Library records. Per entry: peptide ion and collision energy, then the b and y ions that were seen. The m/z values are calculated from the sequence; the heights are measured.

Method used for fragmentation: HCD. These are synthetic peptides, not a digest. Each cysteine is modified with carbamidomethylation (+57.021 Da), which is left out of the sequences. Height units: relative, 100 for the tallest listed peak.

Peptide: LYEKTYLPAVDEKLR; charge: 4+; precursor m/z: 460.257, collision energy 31
MZ=175.1190, abundance=7, ann=y1
MZ=208.6526, abundance=1, ann=y3^2+
MZ=273.1739, abundance=9, ann=y4^2+
MZ=277.1547, abundance=8, ann=b2
MZ=288.2030, abundance=8, ann=y2
MZ=309.8468, abundance=10, ann=y8^3+
MZ=330.6874, abundance=4, ann=y5^2+
MZ=380.2216, abundance=8, ann=y6^2+
MZ=399.7053, abundance=1, ann=b6^2+
MZ=406.1973, abundance=2, ann=b3
MZ=415.7402, abundance=11, ann=y7^2+
MZ=416.2980, abundance=6, ann=y3
MZ=464.2665, abundance=100, ann=y8^2+
MZ=478.2768, abundance=4, ann=y12^3+
MZ=520.8086, abundance=7, ann=y9^2+
MZ=534.2922, abundance=2, ann=b4
MZ=545.3406, abundance=12, ann=y4
MZ=575.6454, abundance=8, ann=y14^3+
MZ=602.3402, abundance=1, ann=y10^2+
MZ=635.3399, abundance=5, ann=b5
MZ=652.8641, abundance=2, ann=y11^2+
MZ=660.3675, abundance=26, ann=y5
MZ=716.9116, abundance=3, ann=y12^2+
MZ=759.4359, abundance=21, ann=y6
MZ=798.4033, abundance=11, ann=b6
MZ=830.4730, abundance=15, ann=y7
MZ=911.4873, abundance=2, ann=b7
MZ=927.5258, abundance=12, ann=y8

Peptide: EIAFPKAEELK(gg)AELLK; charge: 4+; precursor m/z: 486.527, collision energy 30
MZ=147.1128, abundance=26, ann=y1
MZ=243.1339, abundance=8, ann=b2
MZ=260.1969, abundance=15, ann=y2
MZ=314.1711, abundance=4, ann=b3
MZ=373.2809, abundance=9, ann=y3
MZ=408.2529, abundance=15, ann=y6^2+
MZ=464.7949, abundance=5, ann=y7^2+
MZ=494.9557, abundance=79, ann=y12^3+
MZ=502.3235, abundance=15, ann=y4
MZ=543.9785, abundance=17, ann=y13^3+
MZ=564.8004, abundance=2, ann=b10^2+
MZ=567.6576, abundance=8, ann=y14^3+
MZ=573.3607, abundance=53, ann=y5
MZ=629.3561, abundance=9, ann=y10^2+
MZ=686.3872, abundance=4, ann=b6
MZ=693.4036, abundance=12, ann=y11^2+
MZ=741.9299, abundance=100, ann=y12^2+
MZ=815.4985, abundance=17, ann=y6
MZ=1257.7048, abundance=3, ann=y10

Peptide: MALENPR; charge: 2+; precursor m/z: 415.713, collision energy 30
MZ=175.1190, abundance=6, ann=y1
MZ=203.0849, abundance=31, ann=b2
MZ=272.1717, abundance=12, ann=y2
MZ=314.6743, abundance=4, ann=y5^2+
MZ=316.1689, abundance=4, ann=b3
MZ=386.2146, abundance=25, ann=y3
MZ=515.2573, abundance=48, ann=y4
MZ=628.3413, abundance=100, ann=y5
MZ=699.3784, abundance=90, ann=y6

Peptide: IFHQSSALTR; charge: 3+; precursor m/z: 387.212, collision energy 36
MZ=175.1190, abundance=100, ann=y1
MZ=276.1666, abundance=79, ann=y2
MZ=389.2507, abundance=56, ann=y3
MZ=398.2187, abundance=34, ann=b3
MZ=450.2383, abundance=11, ann=y8^2+
MZ=460.2878, abundance=60, ann=y4
MZ=526.2772, abundance=4, ann=b4
MZ=547.3198, abundance=45, ann=y5
MZ=634.3519, abundance=60, ann=y6
MZ=762.4105, abundance=85, ann=y7

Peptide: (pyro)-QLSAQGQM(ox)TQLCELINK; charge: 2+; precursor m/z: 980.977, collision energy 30
MZ=147.1128, abundance=15, ann=y1
MZ=261.1557, abundance=100, ann=y2
MZ=312.1554, abundance=27, ann=b3
MZ=374.2398, abundance=46, ann=y3
MZ=383.1925, abundance=37, ann=b4
MZ=487.3239, abundance=24, ann=y4
MZ=511.2511, abundance=24, ann=b5
MZ=568.2725, abundance=21, ann=b6
MZ=616.3665, abundance=18, ann=y5
MZ=696.3311, abundance=10, ann=b7
MZ=697.3444, abundance=5, ann=y11^2+
MZ=725.8550, abundance=3, ann=y12^2+
MZ=776.3971, abundance=47, ann=y6
MZ=789.8843, abundance=6, ann=y13^2+
MZ=843.3665, abundance=26, ann=b8
MZ=889.4811, abundance=32, ann=y7
MZ=944.4142, abundance=5, ann=b9
MZ=1017.5397, abundance=18, ann=y8
MZ=1072.4728, abundance=3, ann=b10
MZ=1118.5874, abundance=34, ann=y9
MZ=1185.5569, abundance=17, ann=b11
MZ=1265.6228, abundance=27, ann=y10
MZ=1393.6814, abundance=8, ann=y11
MZ=1450.7029, abundance=43, ann=y12

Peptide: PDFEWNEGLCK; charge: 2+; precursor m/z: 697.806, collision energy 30
MZ=147.1128, abundance=11, ann=y1
MZ=213.0870, abundance=100, ann=b2
MZ=307.1435, abundance=50, ann=y2
MZ=360.1554, abundance=32, ann=b3
MZ=420.2275, abundance=7, ann=y3
MZ=477.2490, abundance=37, ann=y4
MZ=489.1980, abundance=36, ann=b4
MZ=606.2916, abundance=24, ann=y5
MZ=675.2773, abundance=9, ann=b5
MZ=720.3345, abundance=46, ann=y6
MZ=789.3203, abundance=4, ann=b6
MZ=906.4138, abundance=71, ann=y7
MZ=918.3629, abundance=3, ann=b7
MZ=975.3843, abundance=4, ann=b8
MZ=1035.4564, abundance=40, ann=y8
MZ=1088.4684, abundance=3, ann=b9
MZ=1182.5248, abundance=51, ann=y9
MZ=1297.5518, abundance=45, ann=y10

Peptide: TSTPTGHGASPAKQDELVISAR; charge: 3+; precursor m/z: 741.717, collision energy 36
MZ=175.1190, abundance=48, ann=y1
MZ=189.0870, abundance=35, ann=b2
MZ=333.1881, abundance=37, ann=y3
MZ=446.2722, abundance=38, ann=y4
MZ=545.3406, abundance=63, ann=y5
MZ=658.4246, abundance=56, ann=y6
MZ=682.3155, abundance=16, ann=b7
MZ=771.4177, abundance=29, ann=y15^2+
MZ=787.4672, abundance=74, ann=y7
MZ=839.9472, abundance=14, ann=y16^2+
MZ=868.4579, abundance=28, ann=y17^2+
MZ=902.4942, abundance=100, ann=y8
MZ=918.9818, abundance=16, ann=y18^2+
MZ=967.5081, abundance=35, ann=y19^2+
MZ=1030.5527, abundance=77, ann=y9
MZ=1065.4960, abundance=17, ann=b12
MZ=1158.6477, abundance=23, ann=y10
MZ=1326.7375, abundance=37, ann=y12
MZ=1413.7697, abundance=13, ann=y13
MZ=1541.8282, abundance=17, ann=y15

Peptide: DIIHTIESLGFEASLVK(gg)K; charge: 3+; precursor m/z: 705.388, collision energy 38
MZ=147.1128, abundance=10, ann=y1
MZ=229.1183, abundance=11, ann=b2
MZ=389.2507, abundance=100, ann=y2
MZ=455.2375, abundance=4, ann=b8^2+
MZ=479.2613, abundance=27, ann=b4
MZ=488.3191, abundance=51, ann=y3
MZ=540.2902, abundance=5, ann=b10^2+
MZ=580.3090, abundance=41, ann=b5
MZ=601.4032, abundance=24, ann=y4
MZ=688.4352, abundance=54, ann=y5
MZ=693.3930, abundance=20, ann=b6
MZ=759.4723, abundance=64, ann=y6
MZ=822.4356, abundance=39, ann=b7
MZ=888.5149, abundance=29, ann=y7
MZ=909.4677, abundance=39, ann=b8
MZ=1022.5517, abundance=5, ann=b9
MZ=1035.5834, abundance=8, ann=y8
MZ=1079.5731, abundance=61, ann=b10
MZ=1092.6047, abundance=12, ann=y9
MZ=1226.6416, abundance=5, ann=b11